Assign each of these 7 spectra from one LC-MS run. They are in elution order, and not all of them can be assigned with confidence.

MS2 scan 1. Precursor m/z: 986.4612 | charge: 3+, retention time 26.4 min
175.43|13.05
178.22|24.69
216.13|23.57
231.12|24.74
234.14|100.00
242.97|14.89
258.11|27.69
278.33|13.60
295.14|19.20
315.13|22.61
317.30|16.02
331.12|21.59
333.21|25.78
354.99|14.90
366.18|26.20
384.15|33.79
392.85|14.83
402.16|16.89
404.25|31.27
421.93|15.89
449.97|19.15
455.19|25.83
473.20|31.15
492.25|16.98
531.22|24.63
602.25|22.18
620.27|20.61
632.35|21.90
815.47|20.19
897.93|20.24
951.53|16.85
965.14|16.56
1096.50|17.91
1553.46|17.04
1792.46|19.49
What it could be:
1) ASGGEAFFVKGDSSSASDNKHM[Oxidation]VEVAVSK | 0.90
Modifications: oxidation on M22; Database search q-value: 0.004
Fragment matches: 216.13 is y2-H2O; 234.14 is y2; 258.11 is internal GEA; 295.14 is internal FF; 315.13 is internal GGEA; 331.12 is internal SGGE; 333.21 is y3; 366.18 is internal AFF; 384.15 is b5-H2O; 402.16 is b5; 404.25 is y4; 455.19 is b6-H2O; 473.20 is b6; 602.25 is b7-H2O; 620.27 is b7; 632.35 is y6

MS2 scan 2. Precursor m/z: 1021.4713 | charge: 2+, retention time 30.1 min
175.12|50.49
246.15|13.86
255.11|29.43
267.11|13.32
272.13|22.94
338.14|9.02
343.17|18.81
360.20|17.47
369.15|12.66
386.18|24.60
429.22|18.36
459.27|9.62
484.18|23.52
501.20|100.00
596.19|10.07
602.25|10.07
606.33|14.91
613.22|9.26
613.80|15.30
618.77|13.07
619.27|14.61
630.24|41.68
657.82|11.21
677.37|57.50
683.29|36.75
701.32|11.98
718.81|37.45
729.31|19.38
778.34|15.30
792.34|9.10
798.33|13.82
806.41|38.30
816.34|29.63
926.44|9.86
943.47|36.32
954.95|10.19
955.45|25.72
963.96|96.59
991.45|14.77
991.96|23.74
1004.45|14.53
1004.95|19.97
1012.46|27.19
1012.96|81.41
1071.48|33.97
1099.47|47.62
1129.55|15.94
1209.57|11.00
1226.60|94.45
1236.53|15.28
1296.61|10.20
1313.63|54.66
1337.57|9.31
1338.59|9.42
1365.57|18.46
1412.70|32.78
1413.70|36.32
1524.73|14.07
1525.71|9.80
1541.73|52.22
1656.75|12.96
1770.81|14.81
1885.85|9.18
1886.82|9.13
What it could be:
1) DRNDEVSPWHEAFVNAR | 0.99
Modifications: none; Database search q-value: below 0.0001
Fragment matches: 175.12 is y1; 246.15 is y2; 255.11 is b2-NH3; 267.11 is internal HE; 272.13 is b2; 338.14 is internal HEA; 343.17 is y3-NH3; 360.20 is y3; 369.15 is b3-NH3; 386.18 is b3; 459.27 is y4; 484.18 is b4-NH3; 501.20 is b4; 602.25 is a5; 606.33 is y5; 613.22 is b5-NH3; 613.80 is y10++; 618.77 is b10++; 619.27 is b10++ isotope; 630.24 is b5; 677.37 is y6; 683.29 is b11++; 718.81 is b12++; 729.31 is b6; 792.34 is b13++; 798.33 is b7-H2O; 806.41 is y7; 816.34 is b7; 926.44 is y8-NH3; 943.47 is y8; 954.95 is y16-H2O++; 955.45 is y16-NH3++; 963.96 is y16++; 1012.46 is prec-H2O++; 1012.96 is prec-NH3++; 1071.48 is a9; 1099.47 is b9; 1129.55 is y9; 1209.57 is y10-NH3; 1226.60 is y10; 1236.53 is b10; 1296.61 is y11-NH3; 1313.63 is y11; 1337.57 is a11; 1365.57 is b11; 1412.70 is y12; 1413.70 is y12 isotope; 1524.73 is y13-NH3; 1541.73 is y13; 1656.75 is y14; 1770.81 is y15

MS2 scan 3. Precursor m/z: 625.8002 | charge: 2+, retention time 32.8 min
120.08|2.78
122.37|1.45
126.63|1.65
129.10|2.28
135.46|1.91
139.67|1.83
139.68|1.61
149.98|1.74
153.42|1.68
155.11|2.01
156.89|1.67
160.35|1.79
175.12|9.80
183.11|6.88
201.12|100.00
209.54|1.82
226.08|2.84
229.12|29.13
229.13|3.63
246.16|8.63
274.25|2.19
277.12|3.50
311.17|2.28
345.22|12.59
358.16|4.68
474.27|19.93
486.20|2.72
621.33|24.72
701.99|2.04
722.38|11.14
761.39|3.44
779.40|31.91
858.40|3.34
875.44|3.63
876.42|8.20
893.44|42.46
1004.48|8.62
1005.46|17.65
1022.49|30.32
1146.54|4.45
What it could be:
1) DLENGTFEVAR | 0.99
Modifications: none; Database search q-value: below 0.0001
Fragment matches: 120.08 is immonium F; 175.12 is y1; 201.12 is a2; 229.12 is b2; 229.13 is y2-NH3; 246.16 is y2; 277.12 is internal FE; 311.17 is y5++; 345.22 is y3; 358.16 is b3; 474.27 is y4; 621.33 is y5; 722.38 is y6; 761.39 is y7-H2O; 779.40 is y7; 876.42 is y8-NH3; 893.44 is y8; 1004.48 is y9-H2O; 1022.49 is y9

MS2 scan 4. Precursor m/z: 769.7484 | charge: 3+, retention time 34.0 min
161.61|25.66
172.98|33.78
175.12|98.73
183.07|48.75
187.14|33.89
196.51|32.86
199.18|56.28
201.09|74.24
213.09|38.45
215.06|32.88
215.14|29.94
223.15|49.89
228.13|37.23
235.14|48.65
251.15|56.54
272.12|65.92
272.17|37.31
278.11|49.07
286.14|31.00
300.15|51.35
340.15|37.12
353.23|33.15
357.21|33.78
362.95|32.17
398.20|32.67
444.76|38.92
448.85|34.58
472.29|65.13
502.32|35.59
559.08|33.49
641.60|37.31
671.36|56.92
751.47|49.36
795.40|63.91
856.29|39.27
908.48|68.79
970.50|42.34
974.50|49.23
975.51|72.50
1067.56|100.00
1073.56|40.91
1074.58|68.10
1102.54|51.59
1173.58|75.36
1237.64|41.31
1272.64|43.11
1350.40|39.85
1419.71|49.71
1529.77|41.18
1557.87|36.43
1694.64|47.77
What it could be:
1) KLGLPIEHFVASTNVNDTVPR | 0.90
Modifications: none; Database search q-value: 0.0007
Fragment matches: 175.12 is y1; 228.13 is y4-NH3++; 272.17 is y2; 353.23 is y3-H2O; 444.76 is b8++; 472.29 is y4; 751.47 is b7; 1102.54 is y10; 1173.58 is y11; 1272.64 is y12; 1419.71 is y13

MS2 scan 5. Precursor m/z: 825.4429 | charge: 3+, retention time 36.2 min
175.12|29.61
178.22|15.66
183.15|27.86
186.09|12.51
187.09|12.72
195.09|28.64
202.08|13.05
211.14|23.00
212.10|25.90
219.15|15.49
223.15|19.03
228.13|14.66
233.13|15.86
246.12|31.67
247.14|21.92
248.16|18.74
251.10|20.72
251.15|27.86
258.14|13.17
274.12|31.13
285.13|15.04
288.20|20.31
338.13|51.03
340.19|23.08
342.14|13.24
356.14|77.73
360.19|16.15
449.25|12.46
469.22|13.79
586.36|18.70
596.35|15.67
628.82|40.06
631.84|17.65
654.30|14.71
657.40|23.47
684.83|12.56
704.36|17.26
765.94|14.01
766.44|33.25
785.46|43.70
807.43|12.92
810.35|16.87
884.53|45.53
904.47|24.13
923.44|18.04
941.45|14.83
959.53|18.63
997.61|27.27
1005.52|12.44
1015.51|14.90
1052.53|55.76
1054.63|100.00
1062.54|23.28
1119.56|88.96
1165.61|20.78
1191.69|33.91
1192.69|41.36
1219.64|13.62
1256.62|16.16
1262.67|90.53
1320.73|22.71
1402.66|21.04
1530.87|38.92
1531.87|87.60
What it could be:
1) IKPYVFPNPAQTTITVENLNSK | 0.60
Fragment matches: 704.36 is y6; 904.47 is y8; 959.53 is b8; 1219.64 is y11

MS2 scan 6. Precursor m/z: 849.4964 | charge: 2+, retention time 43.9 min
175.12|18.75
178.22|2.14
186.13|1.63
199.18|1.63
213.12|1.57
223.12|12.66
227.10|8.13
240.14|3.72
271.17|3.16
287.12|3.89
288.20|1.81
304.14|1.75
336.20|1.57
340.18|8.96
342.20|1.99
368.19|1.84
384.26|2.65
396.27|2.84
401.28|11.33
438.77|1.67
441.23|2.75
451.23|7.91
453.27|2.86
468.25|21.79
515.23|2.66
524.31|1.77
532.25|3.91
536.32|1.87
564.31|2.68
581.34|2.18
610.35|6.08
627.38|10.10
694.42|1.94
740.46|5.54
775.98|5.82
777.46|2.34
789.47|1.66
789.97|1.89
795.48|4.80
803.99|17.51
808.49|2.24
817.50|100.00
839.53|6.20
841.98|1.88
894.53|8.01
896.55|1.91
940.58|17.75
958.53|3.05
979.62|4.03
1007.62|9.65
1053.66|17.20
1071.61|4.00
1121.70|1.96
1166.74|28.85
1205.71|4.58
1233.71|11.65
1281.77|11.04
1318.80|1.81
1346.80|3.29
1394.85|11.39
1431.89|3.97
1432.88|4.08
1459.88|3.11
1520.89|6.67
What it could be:
1) M[Oxidation]RIDIITVLPELLR | 0.99
Modifications: oxidation on M1; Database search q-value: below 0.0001
Fragment matches: 175.12 is y1; 240.14 is b2-CH4SO; 271.17 is y2-NH3; 287.12 is b2-NH3; 288.20 is y2; 304.14 is b2; 340.18 is internal LPE; 342.20 is internal IDI; 384.26 is y3-NH3; 401.28 is y3; 453.27 is internal LPEL; 468.25 is b4-CH4SO; 515.23 is b4-NH3; 532.25 is b4; 536.32 is b9++; 581.34 is b5-CH4SO; 610.35 is y5-NH3; 627.38 is y5; 694.42 is b6-CH4SO; 740.46 is y6; 775.98 is y13++; 817.50 is prec-CH4SO++; 839.53 is y7; 894.53 is b8-CH4SO; 940.58 is y8; 958.53 is b8; 1007.62 is b9-CH4SO; 1053.66 is y9; 1071.61 is b9; 1166.74 is y10; 1233.71 is b11-CH4SO; 1281.77 is y11; 1346.80 is b12-CH4SO; 1394.85 is y12; 1459.88 is b13-CH4SO

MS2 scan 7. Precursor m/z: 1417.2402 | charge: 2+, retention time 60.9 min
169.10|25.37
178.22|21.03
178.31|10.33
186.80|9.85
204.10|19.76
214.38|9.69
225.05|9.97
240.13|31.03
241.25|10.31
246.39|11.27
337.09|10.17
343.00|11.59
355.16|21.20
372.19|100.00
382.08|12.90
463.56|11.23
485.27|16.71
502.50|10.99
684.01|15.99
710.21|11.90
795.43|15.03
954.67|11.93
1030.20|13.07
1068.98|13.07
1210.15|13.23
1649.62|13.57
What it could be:
1) ELELGAATM[Oxidation]TSLLYLIDQTGIVIPAAN | 0.60
Fragment matches: 204.10 is y2; 240.13 is internal PAA; 355.16 is y4-NH3; 372.19 is y4; 485.27 is b4

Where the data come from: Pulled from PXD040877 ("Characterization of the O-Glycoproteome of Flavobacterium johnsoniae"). The sample material stems from Flavobacterium johnsoniae UW101. The sample: strain: UW101; material: soluble fraction; extract: SDS-PAGE gel bands, trypsin digest. Digestion of the proteins employed trypsin. MS/MS acquired on Orbitrap Fusion Lumos.